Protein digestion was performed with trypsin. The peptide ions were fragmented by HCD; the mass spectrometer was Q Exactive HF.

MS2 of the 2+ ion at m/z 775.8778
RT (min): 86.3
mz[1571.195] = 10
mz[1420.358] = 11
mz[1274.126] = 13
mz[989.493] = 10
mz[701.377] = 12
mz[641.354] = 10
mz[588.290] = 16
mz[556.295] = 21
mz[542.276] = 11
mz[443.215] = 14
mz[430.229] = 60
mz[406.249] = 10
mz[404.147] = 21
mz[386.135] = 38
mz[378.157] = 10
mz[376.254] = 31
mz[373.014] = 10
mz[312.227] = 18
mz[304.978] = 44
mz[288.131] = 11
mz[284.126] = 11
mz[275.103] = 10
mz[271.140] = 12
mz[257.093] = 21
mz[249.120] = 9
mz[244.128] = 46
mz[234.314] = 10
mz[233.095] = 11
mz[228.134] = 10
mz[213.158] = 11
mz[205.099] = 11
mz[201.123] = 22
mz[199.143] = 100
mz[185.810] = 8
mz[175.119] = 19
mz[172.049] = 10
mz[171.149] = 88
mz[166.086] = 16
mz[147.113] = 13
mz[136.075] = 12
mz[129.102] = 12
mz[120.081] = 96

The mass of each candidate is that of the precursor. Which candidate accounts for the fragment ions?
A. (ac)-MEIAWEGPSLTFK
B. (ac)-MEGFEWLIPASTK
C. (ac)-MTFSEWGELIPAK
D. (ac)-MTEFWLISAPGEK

D fits best.

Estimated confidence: high, 99%
Fragment assignments: 147.11 = y1, 430.23 = y4, 588.29 = y6, 701.38 = y7, 275.10 = b2, 404.15 = b3, 129.10 = y1-H2O, 257.09 = b2-H2O, 386.14 = b3-H2O, 120.08 = imm. F